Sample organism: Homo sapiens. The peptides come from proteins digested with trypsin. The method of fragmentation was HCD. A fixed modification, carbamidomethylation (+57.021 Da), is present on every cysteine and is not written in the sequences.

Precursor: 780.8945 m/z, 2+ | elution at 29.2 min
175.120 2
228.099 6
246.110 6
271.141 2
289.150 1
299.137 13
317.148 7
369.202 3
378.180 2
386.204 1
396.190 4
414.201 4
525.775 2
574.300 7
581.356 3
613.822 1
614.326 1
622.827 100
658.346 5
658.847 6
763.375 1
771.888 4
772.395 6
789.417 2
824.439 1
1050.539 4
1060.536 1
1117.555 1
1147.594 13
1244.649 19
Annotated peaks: {"y1": 175.120, "b3-H2O": 228.099, "b3": 246.110, "a4": 289.150, "b4-H2O": 299.137, "b4": 317.148, "y3": 369.202, "a5": 386.204, "b5-H2O": 396.190, "b5": 414.201, "y9++": 525.775, "y10++": 574.300, "y5": 581.356, "y11-H2O++": 613.822, "y11-H2O++ M+1": 614.326, "y11++": 622.827, "y12++": 658.346, "y12++ M+1": 658.847, "p-H2O++": 771.888, "p-H2O++ M+1": 772.395, "y7": 824.439, "y9": 1050.539, "y10": 1147.594, "y11": 1244.649}
Top hit: SGTAPPPQ[+0.9840]QDLVGHR 0.90; else SGTAPPPQQ[+0.9840]DLVGHR 0.05
Localization is not certain.
Monoisotopic mass: 1559.7692 Da
Explained intensity: 96%
Source protein: SHC-transforming protein 4 (SHC4, Q6S5L8)
Protein positions: 140-154
Observed mass: 1559.774 Da